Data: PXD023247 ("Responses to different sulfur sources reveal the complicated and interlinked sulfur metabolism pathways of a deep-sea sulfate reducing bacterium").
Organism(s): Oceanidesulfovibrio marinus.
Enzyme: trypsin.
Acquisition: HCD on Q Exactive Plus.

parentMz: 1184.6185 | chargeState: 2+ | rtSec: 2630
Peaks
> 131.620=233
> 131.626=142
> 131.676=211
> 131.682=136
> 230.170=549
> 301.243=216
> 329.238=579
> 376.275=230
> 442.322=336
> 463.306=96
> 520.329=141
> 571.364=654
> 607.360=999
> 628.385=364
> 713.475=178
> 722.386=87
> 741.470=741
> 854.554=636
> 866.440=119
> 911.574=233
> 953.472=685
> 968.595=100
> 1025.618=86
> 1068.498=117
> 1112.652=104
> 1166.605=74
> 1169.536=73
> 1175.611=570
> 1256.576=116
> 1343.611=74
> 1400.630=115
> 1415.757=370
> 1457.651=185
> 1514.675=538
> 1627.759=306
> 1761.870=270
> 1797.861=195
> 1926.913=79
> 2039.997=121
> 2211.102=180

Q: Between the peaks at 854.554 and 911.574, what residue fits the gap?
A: Taking the difference yields 57.020, in agreement with glycine (G), residue mass 57.021.

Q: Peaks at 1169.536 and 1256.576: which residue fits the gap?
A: The distance between the peaks is 87.040, which fits the residue mass of serine (S), 87.032.

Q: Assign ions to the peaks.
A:
m/z 376.275: y1
m/z 463.306: y2
m/z 520.329: y3
m/z 607.360: y4
m/z 722.386: y5
m/z 866.440: y7
m/z 953.472: y8
m/z 1068.498: y9
m/z 1169.536: y10
m/z 1256.576: y11
m/z 1343.611: y12
m/z 1400.630: y13
m/z 1457.651: y14
m/z 1514.675: y15
m/z 1627.759: y16
m/z 1797.861: y18
m/z 1926.913: y19
m/z 2039.997: y20
m/z 329.238: b1
m/z 442.322: b2
m/z 571.364: b3
m/z 628.385: b4
m/z 741.470: b5
m/z 854.554: b6
m/z 911.574: b7
m/z 968.595: b8
m/z 1025.618: b9
m/z 1112.652: b10
m/z 1415.757: b13
m/z 1761.870: b17
m/z 301.243: a1
m/z 713.475: a5
m/z 1175.611: precursor-H2O++
m/z 230.170: cleaved tag

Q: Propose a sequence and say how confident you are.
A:
1. [+229.1629]-VLEGILGGGSSTDSGSDSGSK[+229.1629] (99%)

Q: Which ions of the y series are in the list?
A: y1, y2, y3, y4, y5, y7, y8, y9, y10, y11, y12, y13, y14, y15, y16, y18, y19 and y20.

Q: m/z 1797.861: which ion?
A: The identity of the m/z 1797.861 peak is y18: the last 18 residues (GILGGGSSTDSGSDSGSK), charge 1+.

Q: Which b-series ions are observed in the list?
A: b1, b2, b3, b4, b5, b6, b7, b8, b9, b10, b13 and b17.

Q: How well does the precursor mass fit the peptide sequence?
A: That is an error of +2.3 ppm, since the calculated m/z is 1184.6158.